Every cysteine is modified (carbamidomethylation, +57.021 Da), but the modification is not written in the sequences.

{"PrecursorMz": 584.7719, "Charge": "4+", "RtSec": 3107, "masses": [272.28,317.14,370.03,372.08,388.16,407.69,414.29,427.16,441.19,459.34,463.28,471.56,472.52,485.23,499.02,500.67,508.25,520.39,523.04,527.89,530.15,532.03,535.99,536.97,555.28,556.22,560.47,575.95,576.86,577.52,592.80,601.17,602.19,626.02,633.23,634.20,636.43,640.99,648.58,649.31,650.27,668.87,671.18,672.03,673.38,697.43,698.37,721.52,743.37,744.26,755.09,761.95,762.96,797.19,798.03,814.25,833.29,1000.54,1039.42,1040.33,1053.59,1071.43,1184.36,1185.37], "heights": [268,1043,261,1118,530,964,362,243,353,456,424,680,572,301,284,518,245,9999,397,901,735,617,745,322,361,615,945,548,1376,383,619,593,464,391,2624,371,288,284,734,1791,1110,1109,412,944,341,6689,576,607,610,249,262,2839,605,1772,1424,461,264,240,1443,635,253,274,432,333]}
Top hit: SSAAAAAAAAAEGALLPQT(ph)PPS(ph)PR (confidence 0.99)
PTMs: phosphorylation on T19 and phosphorylation on S22
Molecular formula: C93H156N28O38P2
Monoisotopic mass: 2335.0611 Da
Mass error: -1.1 ppm
Matched intensity: 69%
Cleavages seen: 14 of 23
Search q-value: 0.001
From protein: Ras-specific guanine nucleotide-releasing factor RalGPS2 (Ralgps2, Q9ERD6)
Residues: 315-338
Fragment matches:
y2 272.28
b4 317.14
b10²⁺ 372.08
b5 388.16
y6²⁺ or b11²⁺ 407.69
b6-H2O 441.19
b6 459.34
y8²⁺ 520.39
b7 530.15
precursor-H3PO4⁴⁺ 560.47
y9²⁺ 576.86
b15²⁺ 592.80
b8 601.17
y5 633.23
y5 isotope 634.20
b16²⁺ 649.31
y11²⁺ 668.87
b9 672.03
y12²⁺ 697.43
b10 743.37
b10 isotope 744.26
y13²⁺ or b18²⁺ 761.95
y6-NH3 or y14²⁺ 797.19
b13 1000.54
y8 1039.42
y8 isotope 1040.33
b14 1071.43

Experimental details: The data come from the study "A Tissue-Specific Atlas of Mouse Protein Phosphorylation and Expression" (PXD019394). The analysed material came from Mus musculus. Sample details: run type: fraction series; material: testis; extract: phosphopeptides, SCX-IMAC enrichment; fraction: 2. Protease: trypsin. These are CID spectra acquired on LTQ Orbitrap. Fragment masses are of low resolution, good to about 0.5 m/z.